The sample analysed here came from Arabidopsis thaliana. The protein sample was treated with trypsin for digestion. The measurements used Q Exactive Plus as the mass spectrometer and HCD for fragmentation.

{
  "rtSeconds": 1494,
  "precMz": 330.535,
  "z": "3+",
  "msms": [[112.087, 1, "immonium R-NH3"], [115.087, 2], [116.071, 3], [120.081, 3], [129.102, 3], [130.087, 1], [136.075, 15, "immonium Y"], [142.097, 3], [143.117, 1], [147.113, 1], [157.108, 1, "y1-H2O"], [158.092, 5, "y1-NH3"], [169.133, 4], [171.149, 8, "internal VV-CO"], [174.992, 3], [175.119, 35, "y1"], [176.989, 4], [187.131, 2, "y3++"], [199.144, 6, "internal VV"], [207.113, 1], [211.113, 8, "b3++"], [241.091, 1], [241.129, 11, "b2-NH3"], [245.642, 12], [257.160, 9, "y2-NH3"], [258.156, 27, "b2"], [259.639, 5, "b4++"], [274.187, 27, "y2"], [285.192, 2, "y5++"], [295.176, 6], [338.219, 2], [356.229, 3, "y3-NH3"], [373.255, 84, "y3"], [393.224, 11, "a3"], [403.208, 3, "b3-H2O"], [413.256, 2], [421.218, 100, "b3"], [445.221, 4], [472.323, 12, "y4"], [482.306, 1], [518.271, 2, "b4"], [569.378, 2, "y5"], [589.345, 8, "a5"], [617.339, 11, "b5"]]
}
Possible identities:
  TRYPVVVR, probability 99%
Monoisotopic mass: 988.5818 Da
Bonds covered: 6 of 7
Order not fixed by the main ion series: T1-R2